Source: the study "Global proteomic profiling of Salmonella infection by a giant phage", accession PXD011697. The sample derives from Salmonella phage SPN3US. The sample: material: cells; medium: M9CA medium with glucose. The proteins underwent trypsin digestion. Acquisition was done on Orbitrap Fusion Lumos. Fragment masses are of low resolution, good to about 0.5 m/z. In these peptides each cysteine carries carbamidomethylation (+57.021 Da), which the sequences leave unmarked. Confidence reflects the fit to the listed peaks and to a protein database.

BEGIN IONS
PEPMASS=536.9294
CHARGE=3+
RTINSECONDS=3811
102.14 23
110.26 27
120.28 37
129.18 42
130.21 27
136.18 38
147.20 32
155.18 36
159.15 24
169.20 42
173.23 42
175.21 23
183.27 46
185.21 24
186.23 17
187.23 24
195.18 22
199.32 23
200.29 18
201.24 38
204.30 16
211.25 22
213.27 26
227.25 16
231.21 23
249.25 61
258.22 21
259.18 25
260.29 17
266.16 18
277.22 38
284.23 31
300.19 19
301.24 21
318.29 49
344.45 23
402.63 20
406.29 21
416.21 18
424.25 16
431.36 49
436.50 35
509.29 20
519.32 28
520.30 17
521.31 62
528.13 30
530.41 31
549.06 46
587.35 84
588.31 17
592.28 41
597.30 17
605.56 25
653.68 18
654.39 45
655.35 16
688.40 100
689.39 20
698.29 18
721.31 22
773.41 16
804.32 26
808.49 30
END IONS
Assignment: [Acetyl]-AYEDAETVTGVINGK (prob. 85%)
PTMs: acetylation on the N-terminus
Molecular formula: C69H109N17O27
Precursor mass error: -0.9 ppm
Backbone bonds with an ion: 12 of 14
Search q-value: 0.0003
Observed mass: 1607.766 Da
Residues whose order the peaks leave open: A1-Y2, T7-V8
Annotation:
129.18 y1-H2O
136.18 imm(Y)
147.20 y1
187.23 y2-NH3
204.30 y2
249.25 a2
259.18 b2-H2O
277.22 b2
301.24 y3-NH3
318.29 y3
406.29 b3
431.36 y4
509.29 y10++
521.31 b4
530.41 y5
587.35 y6
588.31 y6 M+1
592.28 b5
688.40 y7
689.39 y7 M+1
721.31 b6